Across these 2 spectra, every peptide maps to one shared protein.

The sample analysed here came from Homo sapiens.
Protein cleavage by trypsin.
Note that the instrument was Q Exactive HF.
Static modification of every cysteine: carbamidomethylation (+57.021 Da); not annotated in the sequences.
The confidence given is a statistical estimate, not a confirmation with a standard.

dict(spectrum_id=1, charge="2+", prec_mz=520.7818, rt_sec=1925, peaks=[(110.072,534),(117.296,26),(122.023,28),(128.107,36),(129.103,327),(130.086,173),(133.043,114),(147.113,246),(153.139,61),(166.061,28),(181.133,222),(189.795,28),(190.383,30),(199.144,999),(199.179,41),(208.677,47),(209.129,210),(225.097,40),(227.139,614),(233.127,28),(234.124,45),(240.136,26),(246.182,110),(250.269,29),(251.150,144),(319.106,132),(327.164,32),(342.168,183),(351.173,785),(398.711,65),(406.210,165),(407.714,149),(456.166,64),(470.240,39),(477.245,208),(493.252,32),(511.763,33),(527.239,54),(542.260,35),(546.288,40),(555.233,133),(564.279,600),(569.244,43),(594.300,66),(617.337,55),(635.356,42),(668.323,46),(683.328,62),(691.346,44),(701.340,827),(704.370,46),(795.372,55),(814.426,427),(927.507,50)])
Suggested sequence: [Acetyl]-ALIHSACVK
Estimated confidence: 0.85
Fragment assignments:
110.072 immonium H
129.103 y1-H2O
130.086 y1-NH3
133.043 immonium C(cam)
147.113 y1
199.144 a2
209.129 b2-H2O
225.097 internal-HS
227.139 b2
246.182 y2
251.150 internal-IH
319.106 internal-SAC
342.168 y6-H2O(2+)
351.173 y6(2+)
398.711 y7-H2O(2+)
406.210 y3
407.714 y7(2+)
456.166 internal-HSAC
477.245 y4
564.279 y5
617.337 b6-H2O
635.356 b6
683.328 y6-H2O
701.340 y6
795.372 b7
814.426 y7
927.507 y8

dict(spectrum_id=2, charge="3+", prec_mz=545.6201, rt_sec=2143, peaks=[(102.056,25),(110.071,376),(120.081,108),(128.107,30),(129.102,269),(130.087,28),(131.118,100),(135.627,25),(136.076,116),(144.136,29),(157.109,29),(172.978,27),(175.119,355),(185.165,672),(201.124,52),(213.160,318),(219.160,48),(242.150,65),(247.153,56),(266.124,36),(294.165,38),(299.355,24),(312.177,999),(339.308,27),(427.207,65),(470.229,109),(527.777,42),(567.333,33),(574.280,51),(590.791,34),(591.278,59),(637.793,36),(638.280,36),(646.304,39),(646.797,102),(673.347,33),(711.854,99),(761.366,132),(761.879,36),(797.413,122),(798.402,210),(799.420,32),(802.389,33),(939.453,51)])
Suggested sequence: IVLQNGAHEVFN[Deamidated]HR
Estimated confidence: 0.99
Fragment assignments:
102.056 immonium E
110.071 immonium H
120.081 immonium F
157.109 y1-H2O
175.119 y1
185.165 a2
213.160 b2
242.150 internal-LQ
266.124 internal-GAH
312.177 y2
427.207 y3
470.229 y7(2+)
574.280 y4
591.278 y10(2+)
646.304 y11-H2O(2+)
646.797 y11-NH3(2+)
673.347 y5
711.854 y12(2+)
761.366 y13(2+)
802.389 y6
939.453 y7

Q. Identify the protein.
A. Quinone oxidoreductase (CRYZ, Q08257).

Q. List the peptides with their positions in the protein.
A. ALIHSACVK (139-147), IVLQNGAHEVFNHR (188-201).

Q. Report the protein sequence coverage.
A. Of 329 residues, they cover 23 (7%).